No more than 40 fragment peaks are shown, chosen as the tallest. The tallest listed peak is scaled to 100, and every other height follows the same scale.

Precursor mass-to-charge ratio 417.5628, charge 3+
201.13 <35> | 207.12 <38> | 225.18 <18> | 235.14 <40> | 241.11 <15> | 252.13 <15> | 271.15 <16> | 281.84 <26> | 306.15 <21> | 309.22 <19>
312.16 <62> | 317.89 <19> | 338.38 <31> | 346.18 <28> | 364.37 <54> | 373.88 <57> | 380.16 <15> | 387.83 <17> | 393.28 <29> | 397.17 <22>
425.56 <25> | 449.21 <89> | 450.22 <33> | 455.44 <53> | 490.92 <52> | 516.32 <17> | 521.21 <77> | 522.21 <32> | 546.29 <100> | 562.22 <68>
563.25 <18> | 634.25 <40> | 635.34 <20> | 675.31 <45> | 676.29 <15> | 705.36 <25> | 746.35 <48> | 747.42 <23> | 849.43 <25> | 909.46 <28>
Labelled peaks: 312.16 (y2), 449.21 (y3), 225.18 (y3^2), 562.22 (y4), 281.84 (y4^2), 675.31 (y5), 338.38 (y5^2), 746.35 (y6), 373.88 (y6^2), 909.46 (y7), 455.44 (y7^2), 490.92 (y8^2), 271.15 (b3), 450.22 (y3 13C), 563.25 (y4 13C), 676.29 (y5 13C), 747.42 (y6 13C)
Sequence: AAQAYALLHHR, 99%
Precursor error: -1.1 ppm; Share of listed intensity explained: 48%; Cleavages seen: 7 of 10; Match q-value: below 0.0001; Source protein: Uncharacterized protein YeaC (yeaC, P94474); Protein positions: 256-266; Precursor neutral mass: 1249.667 Da; Order not fixed by the main ion series: A1-Q3, H10-R11

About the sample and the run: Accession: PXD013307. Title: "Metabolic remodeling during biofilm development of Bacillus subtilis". Species sampled: Bacillus subtilis subsp. subtilis NCIB 3610 = ATCC 6051 = DSM 10. Proteolysis was carried out with trypsin. Fragmentation was done with HCD. Expect fragment mass errors of up to 0.5 m/z.